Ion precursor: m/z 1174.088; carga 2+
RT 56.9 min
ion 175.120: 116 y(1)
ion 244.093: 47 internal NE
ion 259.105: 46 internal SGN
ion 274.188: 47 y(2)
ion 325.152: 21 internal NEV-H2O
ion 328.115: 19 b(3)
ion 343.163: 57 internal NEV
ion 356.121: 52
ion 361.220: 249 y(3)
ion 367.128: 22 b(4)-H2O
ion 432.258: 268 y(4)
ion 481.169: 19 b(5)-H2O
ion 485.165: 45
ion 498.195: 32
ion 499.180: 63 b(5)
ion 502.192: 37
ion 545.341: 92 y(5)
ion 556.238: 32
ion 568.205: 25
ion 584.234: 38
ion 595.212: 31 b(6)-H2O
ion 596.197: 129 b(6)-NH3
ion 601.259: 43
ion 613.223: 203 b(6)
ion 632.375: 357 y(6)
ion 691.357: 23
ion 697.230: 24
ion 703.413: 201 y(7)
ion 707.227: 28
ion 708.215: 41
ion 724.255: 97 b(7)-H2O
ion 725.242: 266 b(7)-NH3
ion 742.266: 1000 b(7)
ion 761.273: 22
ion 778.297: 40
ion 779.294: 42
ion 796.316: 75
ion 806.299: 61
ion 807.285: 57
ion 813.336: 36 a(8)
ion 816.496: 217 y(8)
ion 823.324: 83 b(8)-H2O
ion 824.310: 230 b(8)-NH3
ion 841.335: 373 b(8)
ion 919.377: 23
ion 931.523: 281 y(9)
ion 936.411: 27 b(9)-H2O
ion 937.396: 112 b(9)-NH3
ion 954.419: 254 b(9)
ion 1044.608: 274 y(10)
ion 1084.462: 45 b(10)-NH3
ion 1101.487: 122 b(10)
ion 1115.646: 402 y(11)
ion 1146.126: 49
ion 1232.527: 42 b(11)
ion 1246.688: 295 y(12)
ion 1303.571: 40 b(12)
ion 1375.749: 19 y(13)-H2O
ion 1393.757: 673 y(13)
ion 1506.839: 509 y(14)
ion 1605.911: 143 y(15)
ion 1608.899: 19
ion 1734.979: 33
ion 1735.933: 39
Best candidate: (pyro)-QESGNNEVIFMALDLASLASVR
Estimated confidence: 99%
Other possibilities: -
Modifications: cyclisation to pyroglutamate on the N-terminus | Chemical formula: C101H163N27O35S | Calculated mass: 2346.1526 Da | Share of listed intensity explained: 90%

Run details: Origin (species): Homo sapiens. Enzyme used for proteolysis: trypsin. Tandem mass spectra were obtained by HCD.